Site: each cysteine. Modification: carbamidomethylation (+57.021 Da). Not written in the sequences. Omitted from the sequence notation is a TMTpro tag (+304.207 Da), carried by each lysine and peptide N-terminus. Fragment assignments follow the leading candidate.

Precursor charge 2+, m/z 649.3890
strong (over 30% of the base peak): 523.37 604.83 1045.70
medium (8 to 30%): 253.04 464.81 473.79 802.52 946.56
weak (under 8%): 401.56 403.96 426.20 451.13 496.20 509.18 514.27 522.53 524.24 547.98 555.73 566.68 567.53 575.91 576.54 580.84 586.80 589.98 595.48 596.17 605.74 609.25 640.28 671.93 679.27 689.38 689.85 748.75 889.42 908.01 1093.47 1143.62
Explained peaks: {"y2+": 253.04, "y5+": 496.20, "y6+": 609.25, "b4+": 689.38, "b5+": 802.52, "b6+": 889.42, "b7+": 946.56, "b8+": 1045.70, "p-H2O++": 640.28}
Rank 1: LSALLSGVYA
Certainty: high
PTMs: only the fixed ones | Calculated monoisotopic mass: 1296.7614 Da | Error: +1.6 ppm | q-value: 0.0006 | Organism: Mus musculus | Observed mass: 1296.763 Da

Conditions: Sample origin: Mus musculus. Recorded for this sample: material: retina; mixed conditions: nine mouse strains at 4, 12 and 18 months, both sexes, plus pooled carrier channel. The digest was prepared with trypsin. The instrument was Orbitrap Eclipse, and the fragmentation method was CID. The fragment scans are low resolution (about ±0.5 m/z).